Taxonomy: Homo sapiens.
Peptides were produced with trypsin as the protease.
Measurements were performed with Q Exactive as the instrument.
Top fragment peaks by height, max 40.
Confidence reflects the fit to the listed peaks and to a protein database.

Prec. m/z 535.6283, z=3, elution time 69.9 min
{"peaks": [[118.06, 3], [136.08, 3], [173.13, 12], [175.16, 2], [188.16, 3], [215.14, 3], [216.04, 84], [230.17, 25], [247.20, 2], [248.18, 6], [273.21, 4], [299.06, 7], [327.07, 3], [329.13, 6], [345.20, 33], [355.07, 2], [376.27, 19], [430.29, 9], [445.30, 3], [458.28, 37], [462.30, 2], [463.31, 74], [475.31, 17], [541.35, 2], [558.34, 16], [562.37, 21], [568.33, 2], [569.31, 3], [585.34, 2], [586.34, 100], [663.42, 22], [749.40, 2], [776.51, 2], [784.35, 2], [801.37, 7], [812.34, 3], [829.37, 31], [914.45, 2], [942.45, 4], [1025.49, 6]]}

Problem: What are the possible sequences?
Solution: [TMT6plex]-DLQY[Phospho]ITVSK[TMT6plex]
Match probability: 0.99
Not ruled out: n/a

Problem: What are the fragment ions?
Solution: 376.27 is y1; 463.31 is y2; 562.37 is y3; 663.42 is y4; 776.51 is y5; 345.20 is b1; 458.28 is b2; 586.34 is b3; 829.37 is b4; 942.45 is b5; 445.30 is y2-H2O; 568.33 is b3-H2O; 569.31 is b3-NH3; 812.34 is b4-NH3; 1025.49 is b6-H2O; 430.29 is a2; 558.34 is a3; 801.37 is a4; 914.45 is a5; 215.14 is internal IT; 136.08 is immonium Y; 216.04 is immonium Y(ph); 230.17 is tag ion

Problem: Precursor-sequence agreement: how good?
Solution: Expected m/z 535.6282; deviation +0.2 ppm.

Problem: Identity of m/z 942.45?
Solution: m/z 942.45 is assigned as b5, that is, the first 5 residues (DLQYI), charge 1+.

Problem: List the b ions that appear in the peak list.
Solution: b1, b2, b3, b4 and b5.